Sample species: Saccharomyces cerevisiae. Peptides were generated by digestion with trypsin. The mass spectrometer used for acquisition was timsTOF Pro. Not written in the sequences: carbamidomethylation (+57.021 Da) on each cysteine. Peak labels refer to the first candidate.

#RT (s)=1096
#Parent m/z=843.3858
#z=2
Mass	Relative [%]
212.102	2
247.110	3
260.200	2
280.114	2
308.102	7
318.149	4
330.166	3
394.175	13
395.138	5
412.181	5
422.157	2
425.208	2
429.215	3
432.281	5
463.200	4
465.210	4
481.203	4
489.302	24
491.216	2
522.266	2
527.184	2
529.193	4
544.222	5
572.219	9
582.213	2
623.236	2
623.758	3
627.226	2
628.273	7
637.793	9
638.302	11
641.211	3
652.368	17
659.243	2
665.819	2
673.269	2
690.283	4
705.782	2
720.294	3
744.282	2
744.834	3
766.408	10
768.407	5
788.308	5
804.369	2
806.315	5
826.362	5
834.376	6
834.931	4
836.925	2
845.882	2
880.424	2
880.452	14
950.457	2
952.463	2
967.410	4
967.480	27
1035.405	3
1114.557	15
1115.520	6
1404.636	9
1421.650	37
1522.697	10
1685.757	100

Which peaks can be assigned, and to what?
247.110 b2-H2O
260.200 y2
394.175 b3-H2O
395.138 int. CFS
412.181 b3
432.281 y4
489.302 y5
544.222 a4
572.219 b4
637.793 y11++
652.368 y6
766.408 y7
788.308 b6-H2O
806.315 b6
834.376 precursor-H2O++
880.452 y8
950.457 y9-NH3
967.480 y9
1114.557 y10
1404.636 y12-NH3
1421.650 y12
1522.697 y13
1685.757 precursor

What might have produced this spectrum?
YTFCFSNNYGTALK (confidence 99%)